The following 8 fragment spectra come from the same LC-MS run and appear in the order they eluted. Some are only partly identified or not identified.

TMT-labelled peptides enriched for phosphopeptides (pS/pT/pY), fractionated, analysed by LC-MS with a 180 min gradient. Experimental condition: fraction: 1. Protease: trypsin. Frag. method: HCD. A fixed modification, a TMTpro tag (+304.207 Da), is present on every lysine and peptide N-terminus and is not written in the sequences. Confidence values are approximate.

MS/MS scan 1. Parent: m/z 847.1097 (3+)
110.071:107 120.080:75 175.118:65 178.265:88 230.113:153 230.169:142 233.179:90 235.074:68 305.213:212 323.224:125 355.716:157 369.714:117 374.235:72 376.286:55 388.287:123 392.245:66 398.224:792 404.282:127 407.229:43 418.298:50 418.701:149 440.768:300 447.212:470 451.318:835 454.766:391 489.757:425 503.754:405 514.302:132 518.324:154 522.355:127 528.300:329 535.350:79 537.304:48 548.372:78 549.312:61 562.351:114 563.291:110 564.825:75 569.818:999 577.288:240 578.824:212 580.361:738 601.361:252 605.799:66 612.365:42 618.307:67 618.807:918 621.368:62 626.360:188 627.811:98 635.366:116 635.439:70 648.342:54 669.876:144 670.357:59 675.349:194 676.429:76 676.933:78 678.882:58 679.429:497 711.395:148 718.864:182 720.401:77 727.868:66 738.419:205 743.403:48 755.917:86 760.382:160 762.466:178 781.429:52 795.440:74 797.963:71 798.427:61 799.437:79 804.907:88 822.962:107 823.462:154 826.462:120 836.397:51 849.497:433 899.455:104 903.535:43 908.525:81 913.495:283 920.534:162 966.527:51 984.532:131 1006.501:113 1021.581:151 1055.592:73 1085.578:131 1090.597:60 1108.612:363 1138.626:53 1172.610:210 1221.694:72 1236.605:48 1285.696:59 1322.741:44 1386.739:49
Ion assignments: 451.318 = y1 +K | 580.361 = y2 +E | 679.429 = y3 +V | 826.462 = y4 +M[+15.9949] | 913.495 = y5 +S | 984.532 = y6 +A | 1085.578 = y7 +T | 1172.610 = y8 +S | 1285.696 = y9 +I | 1386.739 = y10 +T | 404.282 = b1 +V | 518.324 = b2 +N | 836.397 = b4 +T[+79.9663]H | 418.701 = b4^2 | 447.212 = b5^2 +G | 1006.501 = b6 +I | 503.754 = b6^2 | 577.288 = b7^2 +F | 627.811 = b8^2 +T | 727.868 = b10^2 +IS | 562.351 = y2-18 | 762.466 = y4-64 | 849.497 = y5-64 | 920.534 = y6-64 | 966.527 = y6-18 | 1021.581 = y7-64 | 1108.612 = y8-64 | 1221.694 = y9-64 | 1322.741 = y10-64 | 601.361 = b3-98 | 738.419 = b4-98 | 369.714 = b4-98^2 | 795.440 = b5-98 | 398.224 = b5-98^2 | 908.525 = b6-98 | 454.766 = b6-98^2 | 1055.592 = b7-98 | 528.300 = b7-98^2 | 1236.605 = b8-18 | 578.824 = b8-98^2 | 618.807 = b8-18^2 | 635.366 = b9-98^2 | 675.349 = b9-18^2 | 678.882 = b10-98^2 | 718.864 = b10-18^2 | 804.907 = b12-18^2 | 376.286 = a1 | 235.074 = internal-SM[+15.9949] | 110.071 = immonium H | 120.080 = immonium F | 305.213 = tag ion
Peptide: VNT[+79.9663]HGIFTISTASM[+15.9949]VEK
Probability correct: 99%
PTMs: phosphorylation on T3 and oxidation on M14 | Formula: C96[13C]14H182N23[15N]4O36PS | Calculated mass: 2538.3050 Da | Explained intensity: 66% | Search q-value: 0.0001

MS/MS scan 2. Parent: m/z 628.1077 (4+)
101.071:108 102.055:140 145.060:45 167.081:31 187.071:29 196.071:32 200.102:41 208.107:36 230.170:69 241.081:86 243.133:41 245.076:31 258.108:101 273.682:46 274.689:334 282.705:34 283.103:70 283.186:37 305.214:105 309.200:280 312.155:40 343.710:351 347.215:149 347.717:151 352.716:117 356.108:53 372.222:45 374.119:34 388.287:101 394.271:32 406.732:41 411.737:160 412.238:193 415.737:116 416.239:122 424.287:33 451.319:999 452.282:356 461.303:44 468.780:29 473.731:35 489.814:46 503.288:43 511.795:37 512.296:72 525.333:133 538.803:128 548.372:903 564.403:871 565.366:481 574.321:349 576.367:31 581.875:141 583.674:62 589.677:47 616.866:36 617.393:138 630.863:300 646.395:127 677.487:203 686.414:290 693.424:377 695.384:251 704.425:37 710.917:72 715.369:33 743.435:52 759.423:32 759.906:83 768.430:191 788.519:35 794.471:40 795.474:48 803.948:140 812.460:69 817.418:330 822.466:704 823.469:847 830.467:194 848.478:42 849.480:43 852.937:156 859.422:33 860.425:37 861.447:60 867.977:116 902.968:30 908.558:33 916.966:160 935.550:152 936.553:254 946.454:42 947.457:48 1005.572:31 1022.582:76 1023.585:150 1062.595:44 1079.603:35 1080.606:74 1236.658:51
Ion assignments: 451.319 = y1 +K | 564.403 = y2 +L | 282.705 = y2^2 | 677.487 = y3 +I | 503.288 = b3^2 +KS[+79.9663]T | 538.803 = b4^2 +A | 574.321 = b5^2 +A | 630.863 = b6^2 +L | 695.384 = b7^2 +E | 759.906 = b8^2 +E | 817.418 = b9^2 +D | 852.937 = b10^2 +A | 916.966 = b11^2 +Q | 788.519 = y4-17 | 489.814 = b4-98^2 | 525.333 = b5-98^2 | 581.875 = b6-98^2 | 646.395 = b7-98^2 | 710.917 = b8-98^2 | 768.430 = b9-98^2 | 803.948 = b10-98^2 | 867.977 = b11-98^2 | 356.108 = internal-EED-18 | 374.119 = internal-EED | 101.071 = immonium Q | 102.055 = immonium E | 305.214 = tag ion
Peptide: KS[+79.9663]TAALEEDAQILK
Probability correct: 65%
Next best: KST[+79.9663]AALEEDAQILK (confidence 30%)

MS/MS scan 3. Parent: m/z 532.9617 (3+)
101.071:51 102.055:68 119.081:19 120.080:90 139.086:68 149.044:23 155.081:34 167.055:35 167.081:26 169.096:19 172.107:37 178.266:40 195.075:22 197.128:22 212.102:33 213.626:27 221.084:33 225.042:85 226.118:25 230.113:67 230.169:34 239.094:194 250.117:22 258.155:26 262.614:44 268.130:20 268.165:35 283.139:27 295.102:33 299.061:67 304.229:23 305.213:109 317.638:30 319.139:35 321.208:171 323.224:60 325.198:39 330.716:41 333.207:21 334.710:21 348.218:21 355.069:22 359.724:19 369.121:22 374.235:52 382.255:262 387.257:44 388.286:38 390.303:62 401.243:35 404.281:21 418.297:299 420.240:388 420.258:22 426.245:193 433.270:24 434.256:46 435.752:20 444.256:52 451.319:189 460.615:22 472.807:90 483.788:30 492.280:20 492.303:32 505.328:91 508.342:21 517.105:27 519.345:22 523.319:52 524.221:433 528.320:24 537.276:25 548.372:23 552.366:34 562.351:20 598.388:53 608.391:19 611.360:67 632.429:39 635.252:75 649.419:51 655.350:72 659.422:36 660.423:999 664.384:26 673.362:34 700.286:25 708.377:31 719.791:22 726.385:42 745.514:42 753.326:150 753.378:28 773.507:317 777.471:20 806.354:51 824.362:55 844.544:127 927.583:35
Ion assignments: 524.221 = y4 | 262.614 = y4^2 | 753.326 = y6 +TQ | 824.362 = y7 +A | 418.297 = b1 +L | 660.423 = b3 +LE | 773.507 = b4 +L | 844.544 = b5 +A | 102.055 = y1-98 | 258.155 = y2-98 | 426.245 = y4-98 | 213.626 = y4-98^2 | 635.252 = y5-17 | 317.638 = y5-18^2 | 655.350 = y6-98 | 726.385 = y7-98 | 806.354 = y7-18 | 420.240 = y8-98^2 | 927.583 = b6-18 | 390.303 = a1 | 632.429 = a3 | 745.514 = a4 | 169.096 = internal-PA | 212.102 = internal-TQ-18 | 226.118 = internal-QP | 230.113 = internal-TQ | 325.198 = internal-PAR | 101.071 = immonium Q | 305.213 = tag ion
Peptide: LLELATQPART[+79.9663]
Probability correct: 99%
PTMs: phosphorylation on T11 | Formula: C61[13C]7H119N16[15N]2O23P | Calculated mass: 1595.8609 Da | Explained intensity: 55% | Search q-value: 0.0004

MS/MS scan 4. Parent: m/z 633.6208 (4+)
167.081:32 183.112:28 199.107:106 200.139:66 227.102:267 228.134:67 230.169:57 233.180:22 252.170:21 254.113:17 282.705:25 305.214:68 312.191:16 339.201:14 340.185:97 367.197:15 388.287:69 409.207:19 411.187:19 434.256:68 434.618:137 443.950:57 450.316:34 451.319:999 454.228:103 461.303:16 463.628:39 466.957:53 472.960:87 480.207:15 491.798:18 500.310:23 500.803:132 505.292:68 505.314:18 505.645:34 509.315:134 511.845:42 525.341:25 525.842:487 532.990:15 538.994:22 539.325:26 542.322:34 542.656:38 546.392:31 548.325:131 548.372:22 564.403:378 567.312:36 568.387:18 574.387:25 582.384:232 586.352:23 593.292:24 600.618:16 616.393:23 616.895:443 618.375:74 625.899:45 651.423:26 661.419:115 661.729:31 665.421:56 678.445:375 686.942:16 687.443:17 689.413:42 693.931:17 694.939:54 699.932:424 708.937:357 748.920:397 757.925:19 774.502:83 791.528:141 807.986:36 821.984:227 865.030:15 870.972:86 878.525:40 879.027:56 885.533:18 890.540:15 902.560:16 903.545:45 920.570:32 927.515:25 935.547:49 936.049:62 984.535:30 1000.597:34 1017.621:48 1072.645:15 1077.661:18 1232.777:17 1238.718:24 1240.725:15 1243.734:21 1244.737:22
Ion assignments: 451.319 = y1 +K | 564.403 = y2 +L | 282.705 = y2^2 | 678.445 = y3 +N | 791.528 = y4 +L | 920.570 = y5 +E | 1017.621 = y6 +P | 509.315 = y6^2 | 434.256 = b1 +E | 505.292 = b2 +A | 618.375 = b3 +L | 525.842 = b4^2 +K | 582.384 = b5^2 +I | 757.925 = b8^2 +S[+79.9663]PS | 870.972 = b10^2 +PE | 927.515 = b11^2 +L | 984.535 = b12^2 +N | 546.392 = y2-18 | 661.419 = y3-17 | 774.502 = y4-17 | 902.560 = y5-18 | 903.545 = y5-17 | 1000.597 = y6-17 | 500.310 = y6-18^2 | 500.803 = y6-17^2 | 1232.777 = b6-98 | 616.895 = b6-98^2 | 665.421 = b7-98^2 | 708.937 = b8-98^2 | 748.920 = b8-18^2 | 821.984 = b10-98^2 | 878.525 = b11-98^2 | 935.547 = b12-98^2 | 199.107 = internal-PE-28 | 200.139 = internal-LN-28 | 227.102 = internal-PE | 228.134 = internal-LN | 340.185 = internal-PEL | 411.187 = internal-PSPE | 454.228 = internal-PELN | 567.312 = internal-PELNL | 305.214 = tag ion | 879.027 = b11-98^2 iso1 | 936.049 = b12-98^2 iso1
Peptide: EALKIS[+79.9663]PSPELNLK
Probability correct: 95%
PTMs: phosphorylation on S6 | Formula: C93[13C]21H195N20[15N]6O34P | Calculated mass: 2530.4593 Da | Explained intensity: 74%

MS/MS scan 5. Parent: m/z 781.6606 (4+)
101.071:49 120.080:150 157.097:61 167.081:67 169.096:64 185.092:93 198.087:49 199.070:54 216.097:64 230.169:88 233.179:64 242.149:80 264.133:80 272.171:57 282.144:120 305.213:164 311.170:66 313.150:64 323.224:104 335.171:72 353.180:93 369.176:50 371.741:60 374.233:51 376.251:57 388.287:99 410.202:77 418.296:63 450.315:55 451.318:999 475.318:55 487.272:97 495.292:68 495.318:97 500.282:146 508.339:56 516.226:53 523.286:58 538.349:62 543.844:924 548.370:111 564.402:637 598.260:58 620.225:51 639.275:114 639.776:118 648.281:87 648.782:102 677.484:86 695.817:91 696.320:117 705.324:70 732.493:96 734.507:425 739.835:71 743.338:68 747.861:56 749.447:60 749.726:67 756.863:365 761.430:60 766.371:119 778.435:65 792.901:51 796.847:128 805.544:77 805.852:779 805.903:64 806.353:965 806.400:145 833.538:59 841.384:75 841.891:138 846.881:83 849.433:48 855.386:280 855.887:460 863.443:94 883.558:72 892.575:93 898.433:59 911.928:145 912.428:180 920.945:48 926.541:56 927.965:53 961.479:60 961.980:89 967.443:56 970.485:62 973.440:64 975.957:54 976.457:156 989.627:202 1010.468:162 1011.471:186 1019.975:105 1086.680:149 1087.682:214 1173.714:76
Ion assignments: 451.318 = y1 +K | 564.402 = y2 +L | 677.484 = y3 +L | 734.507 = y4 +G | 805.544 = y5 +A | 892.575 = y6 +S | 989.627 = y7 +P | 495.318 = y7^2 | 1086.680 = y8 +P | 543.844 = y8^2 | 1173.714 = y9 +S | 516.226 = b7^2 | 648.281 = b9^2 +YT | 805.852 = b12^2 +LSD | 855.386 = b13^2 +V | 911.928 = b14^2 +I | 975.957 = b15^2 +Q | 639.275 = b9-18^2 | 695.817 = b10-18^2 | 756.863 = b12-98^2 | 796.847 = b12-18^2 | 806.400 = b13-98^2 | 967.443 = b15-17^2 | 970.485 = b16-98^2 | 1010.468 = b16-18^2 | 157.097 = internal-SP-28 | 167.081 = internal-SP-18 | 185.092 = internal-SP | 198.087 = internal-QS-18 | 216.097 = internal-QS | 242.149 = internal-IQ | 264.133 = internal-SPP-18 | 282.144 = internal-SPP | 313.150 = internal-QSP | 353.180 = internal-PPSA | 369.176 = internal-SPPS | 410.202 = internal-QSPP | 523.286 = internal-PPSAGL | 101.071 = immonium Q | 305.213 = tag ion | 639.776 = b9-18^2 iso1 | 648.782 = b9^2 iso1 | 696.320 = b10-18^2 iso1 | 806.353 = b12^2 iso1 | 855.887 = b13^2 iso1 | 912.428 = b14^2 iso1
Peptide: RSDSS[+79.9663]GGYTLSDVIQSPPSAGLLK
Probability correct: 40%
Next best: RSDS[+79.9663]SGGYTLSDVIQSPPSAGLLK (confidence 20%); RS[+79.9663]DSSGGYTLSDVIQSPPSAGLLK (confidence 15%); RSDSSGGYT[+79.9663]LSDVIQSPPSAGLLK (confidence 10%)

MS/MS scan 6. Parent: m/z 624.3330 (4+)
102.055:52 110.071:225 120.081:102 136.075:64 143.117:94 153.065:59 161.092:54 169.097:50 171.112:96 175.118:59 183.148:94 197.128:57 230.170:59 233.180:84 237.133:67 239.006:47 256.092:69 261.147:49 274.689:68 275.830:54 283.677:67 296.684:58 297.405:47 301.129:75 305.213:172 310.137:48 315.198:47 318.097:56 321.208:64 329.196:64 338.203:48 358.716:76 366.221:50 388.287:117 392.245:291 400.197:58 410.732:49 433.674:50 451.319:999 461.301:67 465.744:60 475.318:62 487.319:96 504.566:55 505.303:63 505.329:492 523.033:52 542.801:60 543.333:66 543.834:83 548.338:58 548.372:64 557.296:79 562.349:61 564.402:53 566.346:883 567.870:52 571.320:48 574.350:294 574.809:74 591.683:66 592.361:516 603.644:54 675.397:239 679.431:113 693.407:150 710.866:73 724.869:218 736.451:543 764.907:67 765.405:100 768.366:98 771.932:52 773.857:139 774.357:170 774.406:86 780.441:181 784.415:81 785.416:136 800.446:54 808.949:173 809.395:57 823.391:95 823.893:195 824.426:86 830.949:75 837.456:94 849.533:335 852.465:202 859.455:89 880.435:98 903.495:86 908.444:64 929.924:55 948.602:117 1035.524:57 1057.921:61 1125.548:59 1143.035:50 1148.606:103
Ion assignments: 451.319 = y1 +K | 566.346 = y2 +D | 283.677 = y2^2 | 679.431 = y3 +L | 736.451 = y4 +G | 849.533 = y5 +L | 948.602 = y6 +V | 543.333 = y7^2 +H | 764.907 = y10^2 +S[+79.9663]LY | 392.245 = b1 +S | 505.329 = b2 +L | 592.361 = b3 +S | 693.407 = b4 +T | 780.441 = b5 +S | 837.456 = b6 +G | 773.857 = b11^2 | 823.391 = b12^2 +V | 908.444 = b14^2 +LG | 548.338 = y2-18 | 808.949 = y12-98^2 | 852.465 = y13-98^2 | 487.319 = b2-18 | 574.350 = b3-18 | 675.397 = b4-18 | 1035.524 = b8-98 | 1148.606 = b9-98 | 724.869 = b11-98^2 | 774.406 = b12-98^2 | 830.949 = b13-98^2 | 859.455 = b14-98^2 | 143.117 = internal-LG-28 | 171.112 = internal-LG | 237.133 = internal-HV | 301.129 = internal-YH | 400.197 = internal-YHV | 102.055 = immonium E | 110.071 = immonium H | 136.075 = immonium Y | 305.213 = tag ion | 543.834 = y7^2 iso1 | 765.405 = y10^2 iso1 | 774.357 = b11^2 iso1
Peptide: SLSTSGES[+79.9663]LYHVLGLDK
Probability correct: 98%
PTMs: phosphorylation on S8 | Formula: C95[13C]14H179N22[15N]4O37P | Calculated mass: 2493.3013 Da | Explained intensity: 68% | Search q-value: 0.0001

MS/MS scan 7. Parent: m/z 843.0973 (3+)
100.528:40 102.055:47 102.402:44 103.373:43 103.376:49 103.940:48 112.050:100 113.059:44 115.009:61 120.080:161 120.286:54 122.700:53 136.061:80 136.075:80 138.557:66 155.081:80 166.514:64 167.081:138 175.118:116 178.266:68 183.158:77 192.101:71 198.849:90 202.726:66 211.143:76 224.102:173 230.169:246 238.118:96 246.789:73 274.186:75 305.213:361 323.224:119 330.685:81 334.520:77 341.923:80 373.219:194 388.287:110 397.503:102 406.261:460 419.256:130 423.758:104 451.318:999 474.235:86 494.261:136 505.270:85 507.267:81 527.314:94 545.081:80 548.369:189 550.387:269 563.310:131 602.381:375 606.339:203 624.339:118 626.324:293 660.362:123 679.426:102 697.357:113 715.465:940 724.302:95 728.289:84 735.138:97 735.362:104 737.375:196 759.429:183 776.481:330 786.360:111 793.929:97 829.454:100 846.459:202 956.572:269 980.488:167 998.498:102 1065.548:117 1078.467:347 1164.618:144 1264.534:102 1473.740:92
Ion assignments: 175.118 = y1 +R | 373.219 = y3 +PT | 724.302 = y6 +PSS[+79.9663] | 1078.467 = y9 +PWA | 1264.534 = y11 +AD | 786.360 = y14^2 +PPI | 406.261 = b1 +T | 602.381 = b3 +PV | 715.465 = b4 +L | 956.572 = b7 +PSG | 626.324 = y6-98 | 697.357 = y7-98 | 980.488 = y9-98 | 1473.740 = y14-98 | 737.375 = y14-98^2 | 494.261 = internal-PPIAD | 305.213 = tag ion
Peptide: TPVLPSGPPIADPWAPSS[+79.9663]PTR
Probability correct: 85%
Next best: TPVLPSGPPIADPWAPS[+79.9663]SPTR (confidence 10%)
PTMs: phosphorylation on S18 | Formula: C106[13C]7H177N26[15N]2O35P | Calculated mass: 2526.2844 Da | Explained intensity: 37%

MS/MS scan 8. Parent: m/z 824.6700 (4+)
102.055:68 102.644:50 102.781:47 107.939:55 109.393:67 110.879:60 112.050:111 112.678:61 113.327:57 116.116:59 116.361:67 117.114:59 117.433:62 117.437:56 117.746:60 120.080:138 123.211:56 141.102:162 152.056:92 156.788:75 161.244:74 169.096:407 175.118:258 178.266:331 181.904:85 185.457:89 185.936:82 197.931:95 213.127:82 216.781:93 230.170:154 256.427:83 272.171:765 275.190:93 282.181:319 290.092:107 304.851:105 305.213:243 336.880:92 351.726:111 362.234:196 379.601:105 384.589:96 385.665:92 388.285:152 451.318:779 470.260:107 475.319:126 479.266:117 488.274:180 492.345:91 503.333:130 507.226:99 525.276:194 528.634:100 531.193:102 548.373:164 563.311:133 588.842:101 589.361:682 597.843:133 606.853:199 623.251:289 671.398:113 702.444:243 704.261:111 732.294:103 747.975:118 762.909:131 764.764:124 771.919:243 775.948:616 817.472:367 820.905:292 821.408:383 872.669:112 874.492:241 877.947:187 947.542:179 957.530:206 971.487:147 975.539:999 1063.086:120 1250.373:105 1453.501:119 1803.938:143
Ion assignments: 175.118 = y1 +R | 272.171 = y2 +P | 623.251 = y5 +PSS[+79.9663] | 362.234 = b1 +G | 475.319 = b2 +L | 589.361 = b3 +N | 702.444 = b4 +L | 817.472 = b5 +D | 874.492 = b6 +G | 975.539 = b7 +T | 525.276 = y5-98 | 606.853 = y9-98^2 | 820.905 = y13-98^2 | 971.487 = y16-98^2 | 957.530 = b7-18 | 947.542 = a7 | 282.181 = internal-PAL | 470.260 = internal-PALST | 120.080 = immonium F | 305.213 = tag ion | 821.408 = y13-98^2 iso1
Peptide: GLNLDGTPALSTLGGFS[+79.9663]PASKPSS[+79.9663]PR
Probability correct: 85%
Next best: GLNLDGTPALSTLGGFS[+79.9663]PASKPS[+79.9663]SPR (confidence 10%)
PTMs: phosphorylation on S17 and phosphorylation on S24 | Formula: C126[13C]14H231N33[15N]4O49P2 | Calculated mass: 3294.6548 Da | Explained intensity: 44%